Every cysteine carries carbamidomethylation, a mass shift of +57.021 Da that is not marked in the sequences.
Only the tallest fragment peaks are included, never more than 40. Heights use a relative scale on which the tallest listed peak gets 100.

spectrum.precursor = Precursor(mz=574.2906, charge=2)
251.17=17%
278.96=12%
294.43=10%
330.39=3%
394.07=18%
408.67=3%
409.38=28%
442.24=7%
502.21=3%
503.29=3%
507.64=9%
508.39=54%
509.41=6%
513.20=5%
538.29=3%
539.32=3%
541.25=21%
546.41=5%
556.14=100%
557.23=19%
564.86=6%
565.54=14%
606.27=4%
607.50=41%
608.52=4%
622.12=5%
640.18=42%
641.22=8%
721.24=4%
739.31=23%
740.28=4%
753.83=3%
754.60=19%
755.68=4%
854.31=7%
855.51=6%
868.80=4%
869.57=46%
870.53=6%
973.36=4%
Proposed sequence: DYDFVVDLR(+6.02), 0.99
Mods: a heavy SILAC label on R9; Molecular formula: C46[13C]6H76N12O17; Calculated monoisotopic mass: 1146.5653 Da; Error: +1.2 ppm; Backbone bonds with an ion: 6 of 8; Protein: U3 small nucleolar RNA-associated protein 22 (UTP22, P53254); Species: Saccharomyces cerevisiae
Explained peaks: a2 251.17, b2 278.96, y2 294.43, b3 394.07, y3 409.38, y4 508.39, y4 iso1 509.41, a4 513.20, b4 541.25, precursor-H2O 2+ 565.54, y5 607.50, y5 iso1 608.52, b5 640.18, b5 iso1 641.22, b6-H2O 721.24, b6 739.31, b6 iso1 740.28, y6 754.60, y6 iso1 755.68, b7 854.31, y7 869.57, y7 iso1 870.53

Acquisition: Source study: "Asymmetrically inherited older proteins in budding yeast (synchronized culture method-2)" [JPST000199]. Organism(s): Saccharomyces cerevisiae. Recorded for this sample: run type: fraction series; material: daughter cells; time: one synchronized cell cycle from virgin G1 cells; fraction: 1. The sample was digested using trypsin. Spectra were acquired on LTQ Orbitrap. Low-resolution MS/MS; allow 0.5 m/z on fragment masses.